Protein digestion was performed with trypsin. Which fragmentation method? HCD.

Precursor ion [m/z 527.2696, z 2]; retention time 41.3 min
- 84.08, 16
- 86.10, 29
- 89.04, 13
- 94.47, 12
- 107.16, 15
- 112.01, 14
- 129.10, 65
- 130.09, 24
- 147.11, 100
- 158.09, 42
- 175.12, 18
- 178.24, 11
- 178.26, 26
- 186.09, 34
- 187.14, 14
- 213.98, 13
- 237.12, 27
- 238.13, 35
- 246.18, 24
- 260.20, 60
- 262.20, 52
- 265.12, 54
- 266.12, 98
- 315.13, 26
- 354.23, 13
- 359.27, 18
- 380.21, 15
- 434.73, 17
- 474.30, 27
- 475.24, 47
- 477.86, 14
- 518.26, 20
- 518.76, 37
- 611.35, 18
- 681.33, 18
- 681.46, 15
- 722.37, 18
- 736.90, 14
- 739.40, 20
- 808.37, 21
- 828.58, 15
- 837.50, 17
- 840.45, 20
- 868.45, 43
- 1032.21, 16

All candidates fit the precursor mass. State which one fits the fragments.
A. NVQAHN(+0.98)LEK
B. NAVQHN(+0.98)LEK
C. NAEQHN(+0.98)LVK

C.

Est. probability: 98%
Explained peaks: 147.11: y1, 246.18: y2, 359.27: y3, 474.30: y4, 611.35: y5, 739.40: y6, 868.45: y7, 434.73: y7++, 186.09: b2, 315.13: b3, 808.37: b7, 129.10: y1-H2O, 130.09: y1-NH3, 722.37: y6-NH3, 158.09: a2, 518.26: parent-H2O++, 518.76: parent-NH3++, 84.08: imm(K-NH3), 86.10: imm(L/I)